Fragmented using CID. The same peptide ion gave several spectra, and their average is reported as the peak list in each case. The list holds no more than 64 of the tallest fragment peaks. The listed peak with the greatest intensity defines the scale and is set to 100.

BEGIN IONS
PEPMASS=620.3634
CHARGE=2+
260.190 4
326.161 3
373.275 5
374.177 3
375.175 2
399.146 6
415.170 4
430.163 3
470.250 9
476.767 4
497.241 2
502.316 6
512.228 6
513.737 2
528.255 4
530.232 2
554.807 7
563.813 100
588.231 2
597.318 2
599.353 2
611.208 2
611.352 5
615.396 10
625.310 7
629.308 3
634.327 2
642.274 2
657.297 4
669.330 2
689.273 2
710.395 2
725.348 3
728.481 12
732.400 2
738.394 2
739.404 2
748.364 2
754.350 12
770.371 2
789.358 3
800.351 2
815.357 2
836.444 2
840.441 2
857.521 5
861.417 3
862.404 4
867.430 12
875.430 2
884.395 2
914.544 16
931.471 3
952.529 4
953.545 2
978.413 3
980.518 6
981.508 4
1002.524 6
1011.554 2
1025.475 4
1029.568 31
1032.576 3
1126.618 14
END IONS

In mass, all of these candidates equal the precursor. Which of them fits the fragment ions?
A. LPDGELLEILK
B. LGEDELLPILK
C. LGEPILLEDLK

(A)

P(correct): 0.99
Fragment assignments: 563.813 [y10^2], 1029.568 [y9], 914.544 [y8], 1126.618 [y10], 728.481 [y6], 867.430 [b8], 615.396 [y5], 554.807 [y10-H2O^2], 625.310 [b6], 512.228 [b5], 502.316 [y4], 980.518 [b9], 399.146 [int(PDGE)], 857.521 [y7], 373.275 [y3], 611.352 [prec-H2O^2], 952.529 [a9], 415.170 [int(DGEL)], 981.508 [b9 M+1], 260.190 [y2], 597.318 [a6], 1011.554 [y9-H2O], 953.545 [a9 M+1], 738.394 [b7], 710.395 [a7]